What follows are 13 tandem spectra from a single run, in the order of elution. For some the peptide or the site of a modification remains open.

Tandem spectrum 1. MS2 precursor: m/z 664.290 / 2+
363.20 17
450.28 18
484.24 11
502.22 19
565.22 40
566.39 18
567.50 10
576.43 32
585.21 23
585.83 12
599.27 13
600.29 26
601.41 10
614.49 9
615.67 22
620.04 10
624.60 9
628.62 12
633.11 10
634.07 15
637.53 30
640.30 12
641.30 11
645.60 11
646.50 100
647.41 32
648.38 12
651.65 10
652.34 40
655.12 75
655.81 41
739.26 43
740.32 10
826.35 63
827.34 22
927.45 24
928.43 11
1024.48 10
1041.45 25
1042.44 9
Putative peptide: ASQNTSSSN(deam)SSTR [0.98]
Fragment annotation:
- 363.20: y_3+
- 450.28: y_4+
- 565.22: y_5+
- 652.34: y_6+
- 739.26: y_7+
- 826.35: y_8+
- 927.45: y_9+
- 1041.45: y_10+
- 502.22: b_5+
- 576.43: y_11-H2O++
- 484.24: b_5-H2O+
- 655.12: prec-H2O++
- 566.39: y_5+ M+1
- 740.32: y_7+ M+1
- 827.34: y_8+ M+1
- 928.43: y_9+ M+1
- 1042.44: y_10+ M+1

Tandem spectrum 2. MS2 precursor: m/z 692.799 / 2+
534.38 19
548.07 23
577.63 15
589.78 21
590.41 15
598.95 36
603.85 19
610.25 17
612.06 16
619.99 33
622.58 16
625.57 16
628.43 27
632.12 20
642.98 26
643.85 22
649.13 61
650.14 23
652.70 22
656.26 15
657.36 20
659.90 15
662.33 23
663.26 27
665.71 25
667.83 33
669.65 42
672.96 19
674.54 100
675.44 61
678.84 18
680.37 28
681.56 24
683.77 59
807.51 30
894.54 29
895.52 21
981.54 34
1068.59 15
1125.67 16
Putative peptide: TSAGSSSGTN(deam)SSGQR [0.90]; alternatively TSAGSSSGTNSSGQ(deam)R [0.10]
The doubt is over which residue is modified.
Fragment annotation, assuming the first:
- 534.38: y_5+
- 649.13: y_6+
- 807.51: y_8+
- 894.54: y_9+
- 981.54: y_10+
- 1068.59: y_11+
- 1125.67: y_12+
- 598.95: y_13++
- 683.77: prec-H2O++
- 650.14: y_6+ M+1
- 895.52: y_9+ M+1

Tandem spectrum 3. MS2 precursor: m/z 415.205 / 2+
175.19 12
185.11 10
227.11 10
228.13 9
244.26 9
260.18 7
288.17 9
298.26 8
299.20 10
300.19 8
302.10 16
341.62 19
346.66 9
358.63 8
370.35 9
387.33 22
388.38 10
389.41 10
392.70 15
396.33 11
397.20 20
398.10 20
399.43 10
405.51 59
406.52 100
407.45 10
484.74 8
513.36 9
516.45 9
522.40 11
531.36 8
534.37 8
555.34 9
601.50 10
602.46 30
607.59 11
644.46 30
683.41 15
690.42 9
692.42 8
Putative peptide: AGDPTIQQ [0.55]; alternatively PESQSPGK [0.10]
More than one sequence is compatible with the scan.
Fragment annotation, assuming the first:
- 244.26: b_3+
- 555.34: b_6+
- 683.41: b_7+
- 370.35: y_3-H2O+
- 406.52: prec-H2O++

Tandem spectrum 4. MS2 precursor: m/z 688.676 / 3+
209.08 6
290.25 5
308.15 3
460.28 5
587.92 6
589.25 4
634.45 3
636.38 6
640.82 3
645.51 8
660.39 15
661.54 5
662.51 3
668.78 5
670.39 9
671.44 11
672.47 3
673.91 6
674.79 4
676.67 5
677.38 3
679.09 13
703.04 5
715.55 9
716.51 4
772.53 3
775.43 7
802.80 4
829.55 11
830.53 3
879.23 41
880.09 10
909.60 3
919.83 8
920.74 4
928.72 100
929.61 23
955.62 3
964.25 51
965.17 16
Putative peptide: HAVVNLINYQDDAELATR with a sodium ion in place of a proton (+21.982 Da) (unlocalised) [0.90]
Fragment annotation:
- 460.28: y_4+
- 589.25: y_5+
- 660.39: y_6+
- 775.43: y_7+
- 715.55: y_12++
- 772.53: y_13++
- 829.55: y_14++
- 879.23: y_15++
- 928.72: y_16++
- 964.25: y_17++
- 209.08: b_2+
- 308.15: b_3+
- 634.45: b_6+
- 645.51: b_11++
- 703.04: b_12++
- 802.80: b_14++
- 290.25: b_3-H2O+
- 661.54: y_6+ M+1

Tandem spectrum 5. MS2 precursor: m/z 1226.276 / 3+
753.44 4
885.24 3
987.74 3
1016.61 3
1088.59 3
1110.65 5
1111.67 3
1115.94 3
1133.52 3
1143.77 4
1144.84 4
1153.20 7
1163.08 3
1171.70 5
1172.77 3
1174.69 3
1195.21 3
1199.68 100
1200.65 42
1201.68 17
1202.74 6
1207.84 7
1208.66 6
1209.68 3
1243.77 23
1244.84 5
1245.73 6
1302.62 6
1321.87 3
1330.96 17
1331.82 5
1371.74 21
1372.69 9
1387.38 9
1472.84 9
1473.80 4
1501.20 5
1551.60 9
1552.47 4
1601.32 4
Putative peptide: SQEMVTGGILGPGN(deam)HLLDSPSLTPGEYGDSPVPTPR [0.50]; alternatively SQEMVTGGILGPGNHLLDSPSLTPGEYGDSPVPTPR via the M+1 peak [0.20]
Deamidation and a 13C precursor both add about 1 Da.
Fragment annotation, assuming the first:
- 753.44: y_7+
- 1088.59: y_10+
- 1371.74: y_13+
- 1302.62: y_25++
- 1330.96: y_26++
- 1551.60: y_31++
- 1601.32: y_32++
- 1016.61: b_10+
- 1199.68: y_11-H2O+ or a_13+
- 1472.84: y_14+ or y_29++
- 1372.69: y_13+ M+1

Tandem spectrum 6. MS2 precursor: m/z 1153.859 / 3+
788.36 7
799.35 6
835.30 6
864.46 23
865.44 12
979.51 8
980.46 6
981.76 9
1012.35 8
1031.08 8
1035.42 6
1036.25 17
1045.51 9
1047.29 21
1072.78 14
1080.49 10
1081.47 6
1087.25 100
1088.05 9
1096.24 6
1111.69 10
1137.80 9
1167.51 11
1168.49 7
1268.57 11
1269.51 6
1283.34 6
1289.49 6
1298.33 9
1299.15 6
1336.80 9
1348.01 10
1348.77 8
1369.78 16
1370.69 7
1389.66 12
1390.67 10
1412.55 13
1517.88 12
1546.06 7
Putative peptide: GADPFKGDPFQNDPFAEQQTTSTDPFGGDPFK via the M+1 peak [0.85]
Fragment annotation:
- 864.46: y_8+
- 979.51: y_9+
- 1080.49: y_10+
- 1167.51: y_11+
- 1268.57: y_12+
- 1369.78: y_13+
- 1035.42: y_19++
- 1072.78: y_29+++
- 788.36: b_8+
- 1389.66: b_13+
- 981.76: b_18++
- 1045.51: b_19++
- 1096.24: b_20++
- 1298.33: b_24++
- 1087.25: b_20-H2O++
- 865.44: y_8+ M+1
- 980.46: y_9+ M+1
- 1081.47: y_10+ M+1
- 1168.49: y_11+ M+1
- 1269.51: y_12+ M+1
- 1370.69: y_13+ M+1
- 1390.67: b_13+ M+1

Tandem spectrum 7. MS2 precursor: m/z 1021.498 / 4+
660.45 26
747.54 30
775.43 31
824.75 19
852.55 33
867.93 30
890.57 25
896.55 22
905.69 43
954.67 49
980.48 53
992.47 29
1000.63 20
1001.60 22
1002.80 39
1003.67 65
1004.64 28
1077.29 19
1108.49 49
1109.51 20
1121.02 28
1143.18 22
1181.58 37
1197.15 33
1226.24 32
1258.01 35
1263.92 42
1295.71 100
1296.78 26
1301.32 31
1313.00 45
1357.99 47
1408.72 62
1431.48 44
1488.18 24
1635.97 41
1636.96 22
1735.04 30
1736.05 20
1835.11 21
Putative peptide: VDTGKEPPVGTTTSTQN(deam)KPMTWEDIFIQQENDSIFK [0.35]; alternatively VDTGKEPPVGTTTSTQNKPMTWEDIFIQQENDSIFK via the M+1 peak [0.25]; alternatively VDTGKEPPVGTTTSTQ(deam)NKPMTWEDIFIQQENDSIFK [0.20]
Fragment annotation, assuming the first:
- 852.55: y_7+
- 1108.49: y_9+
- 1001.60: y_25+++
- 1357.99: b_25++
- 1431.48: b_26++
- 1488.18: b_27++
- 992.47: b_27+++
- 1226.24: b_33+++
- 1313.00: b_35+++
- 980.48: y_8+ or b_10+
- 1121.02: y_18++ or b_30+++
- 1109.51: y_9+ M+1

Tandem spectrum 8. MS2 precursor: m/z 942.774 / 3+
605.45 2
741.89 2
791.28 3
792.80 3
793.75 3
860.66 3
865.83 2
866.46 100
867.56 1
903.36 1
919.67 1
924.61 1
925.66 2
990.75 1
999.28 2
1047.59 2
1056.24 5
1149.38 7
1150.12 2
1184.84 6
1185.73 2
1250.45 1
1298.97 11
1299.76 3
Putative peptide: TEPMAWNETADLGLDIGAQGEPLGYR, carrying a sodium ion in place of a proton (+21.982 Da) at an undetermined site [0.40]
Fragment annotation:
- 605.45: y_5+
- 1047.59: y_10+
- 999.28: y_19++
- 1056.24: y_20++
- 1149.38: y_21++
- 1184.84: y_22++
- 1298.97: y_24++
- 925.66: y_18-H2O++

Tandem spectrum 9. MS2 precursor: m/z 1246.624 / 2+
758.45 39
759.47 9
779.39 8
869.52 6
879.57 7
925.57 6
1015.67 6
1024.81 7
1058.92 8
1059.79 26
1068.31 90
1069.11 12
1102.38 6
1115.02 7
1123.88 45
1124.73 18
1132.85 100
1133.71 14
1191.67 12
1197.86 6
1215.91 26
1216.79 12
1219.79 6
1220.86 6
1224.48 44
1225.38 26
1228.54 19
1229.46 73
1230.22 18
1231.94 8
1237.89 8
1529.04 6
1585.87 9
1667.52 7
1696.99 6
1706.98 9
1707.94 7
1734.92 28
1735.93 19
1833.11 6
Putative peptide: none found

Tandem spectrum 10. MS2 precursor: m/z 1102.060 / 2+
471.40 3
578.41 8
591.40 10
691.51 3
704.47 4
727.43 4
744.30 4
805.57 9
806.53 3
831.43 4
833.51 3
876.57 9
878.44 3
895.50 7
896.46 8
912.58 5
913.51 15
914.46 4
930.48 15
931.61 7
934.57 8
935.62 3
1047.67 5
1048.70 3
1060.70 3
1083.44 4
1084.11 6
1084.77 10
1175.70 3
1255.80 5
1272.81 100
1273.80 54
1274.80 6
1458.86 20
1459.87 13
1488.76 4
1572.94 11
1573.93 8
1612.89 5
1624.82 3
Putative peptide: VNESSLNWPQLENIGNFIK via the M+1 peak [0.85]
Fragment annotation:
- 578.41: y_5+
- 691.51: y_6+
- 805.57: y_7+
- 934.57: y_8+
- 1047.67: y_9+
- 1175.70: y_10+
- 1272.81: y_11+
- 1458.86: y_12+
- 1572.94: y_13+
- 744.30: b_7+
- 930.48: b_8+
- 1624.82: b_14+
- 1255.80: y_11-NH3+
- 727.43: b_7-NH3+
- 912.58: b_8-H2O+
- 913.51: b_8-NH3+
- 806.53: y_7+ M+1
- 914.46: b_8-NH3+ M+1
- 931.61: b_8+ M+1
- 935.62: y_8+ M+1
- 1048.70: y_9+ M+1
- 1273.80: y_11+ M+1
- 1459.87: y_12+ M+1
- 1573.93: y_13+ M+1

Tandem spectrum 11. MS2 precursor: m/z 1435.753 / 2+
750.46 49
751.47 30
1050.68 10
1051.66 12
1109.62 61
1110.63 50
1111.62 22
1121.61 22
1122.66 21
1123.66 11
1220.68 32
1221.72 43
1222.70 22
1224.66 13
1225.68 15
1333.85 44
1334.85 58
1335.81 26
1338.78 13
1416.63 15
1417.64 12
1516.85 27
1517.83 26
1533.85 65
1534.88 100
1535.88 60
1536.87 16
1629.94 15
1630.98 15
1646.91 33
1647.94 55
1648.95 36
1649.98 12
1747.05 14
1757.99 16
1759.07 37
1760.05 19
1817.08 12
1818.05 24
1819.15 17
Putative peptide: RVLEAARQANLTGHFLWVGSDSWGAK via the M+1 peak [0.30]
Fragment annotation:
- 750.46: y_7+
- 1647.94: y_15+
- 1109.62: b_10+
- 1222.70: b_11+
- 1517.83: b_14+
- 1646.91: b_15-H2O+
- 751.47: y_7+ M+1
- 1110.63: b_10+ M+1
- 1648.95: y_15+ M+1

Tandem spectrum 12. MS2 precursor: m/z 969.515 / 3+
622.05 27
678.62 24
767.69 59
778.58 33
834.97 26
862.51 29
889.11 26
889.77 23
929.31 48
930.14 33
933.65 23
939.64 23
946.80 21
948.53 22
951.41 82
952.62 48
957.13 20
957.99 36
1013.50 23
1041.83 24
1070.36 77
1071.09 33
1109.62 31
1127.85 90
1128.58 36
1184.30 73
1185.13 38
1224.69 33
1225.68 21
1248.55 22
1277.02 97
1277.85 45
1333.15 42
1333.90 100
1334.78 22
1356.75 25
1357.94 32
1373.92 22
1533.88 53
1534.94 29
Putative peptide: unknown

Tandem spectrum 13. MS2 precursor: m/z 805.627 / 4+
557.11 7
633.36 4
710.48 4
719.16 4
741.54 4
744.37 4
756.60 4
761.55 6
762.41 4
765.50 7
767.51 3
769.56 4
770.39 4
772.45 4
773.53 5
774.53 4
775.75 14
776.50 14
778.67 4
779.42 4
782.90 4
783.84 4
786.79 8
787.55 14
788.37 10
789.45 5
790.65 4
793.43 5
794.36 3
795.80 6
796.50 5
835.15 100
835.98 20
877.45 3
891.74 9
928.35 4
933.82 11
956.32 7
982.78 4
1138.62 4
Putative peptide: AAM(ox)FPETLDEGMQIPSTQFDAAHPTNVQR via the M+1 peak [0.20]; alternatively AAM(ox)FPETLDEGMQIPSTQFDAAHPTN(deam)VQR [0.15]; alternatively AAM(ox)FPETLDEGMQIPSTQ(deam)FDAAHPTNVQR [0.10]; alternatively AAM(ox)FPETLDEGMQIPSTQFDAAHPTNVQ(deam)R [0.10]
Fragment annotation, assuming the first:
- 835.15: y_15++
- 891.74: y_16++
- 877.45: b_8+

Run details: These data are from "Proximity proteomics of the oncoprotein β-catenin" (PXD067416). Species sampled: Homo sapiens. The sample: strain: HEK293T; material: cells, streptavidin pull-down of biotinylated proteins; genotype: BioID-CTNNB1 fusion, transient; treatment: biotin; dose: 50 µM biotin; time: 18 h biotin labelling; medium: DMEM with 10% fetal bovine serum. Digestion enzyme: trypsin. Tandem mass spectra were obtained on LTQ Orbitrap Velos by means of CID fragmentation. MS2 resolution: low (0.5 m/z tolerance).